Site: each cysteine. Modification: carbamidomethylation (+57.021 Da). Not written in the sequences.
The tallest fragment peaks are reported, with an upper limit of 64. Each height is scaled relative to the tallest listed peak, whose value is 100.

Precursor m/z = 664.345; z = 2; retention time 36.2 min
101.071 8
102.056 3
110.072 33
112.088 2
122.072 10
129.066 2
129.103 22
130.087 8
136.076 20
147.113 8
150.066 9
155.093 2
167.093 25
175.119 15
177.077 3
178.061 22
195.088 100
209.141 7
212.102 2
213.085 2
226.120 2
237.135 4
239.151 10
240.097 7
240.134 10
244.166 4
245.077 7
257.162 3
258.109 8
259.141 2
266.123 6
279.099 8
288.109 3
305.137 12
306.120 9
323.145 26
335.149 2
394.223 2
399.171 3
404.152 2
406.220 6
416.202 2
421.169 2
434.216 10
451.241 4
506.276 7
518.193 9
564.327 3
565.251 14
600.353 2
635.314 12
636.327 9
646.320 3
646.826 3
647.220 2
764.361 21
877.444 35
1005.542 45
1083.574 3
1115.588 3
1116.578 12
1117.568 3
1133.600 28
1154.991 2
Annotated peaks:
195.088: b2
1005.542: y8
877.444: y7
110.072: imm H
1133.600: y9
323.145: b3
167.093: a2
764.361: y6
175.119: y1
635.314: y5
1116.578: y9-NH3
305.137: b3-H2O
434.216: b4-NH3
306.120: b3-NH3
101.071: imm Q
506.276: y4
266.123: int. HQ
451.241: b4
102.056: imm E
177.077: b2-H2O
564.327: b5
257.162: int. QK
1115.588: y9-H2O
112.088: imm R-NH3
259.141: y2-NH3
394.223: int. HQK
What it could be: {"GHQKLEEMVTR": 0.99}
Formula: C55H94N18O18S
Theoretical neutral mass: 1326.6714 Da
Intensity explained: 64%
Cleavages seen: 7 of 10
Species: Homo sapiens
Neutral mass: 1326.675 Da
Order taken from the database: G1-H2, M8-T10

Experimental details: Sample source (organism): Homo sapiens. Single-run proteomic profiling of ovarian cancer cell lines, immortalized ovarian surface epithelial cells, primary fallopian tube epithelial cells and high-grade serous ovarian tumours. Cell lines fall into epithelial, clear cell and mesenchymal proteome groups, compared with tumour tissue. Recorded for this sample: material: cell line; strain: OVCAR5. Proteolytic enzyme: trypsin. The fragments were produced by HCD.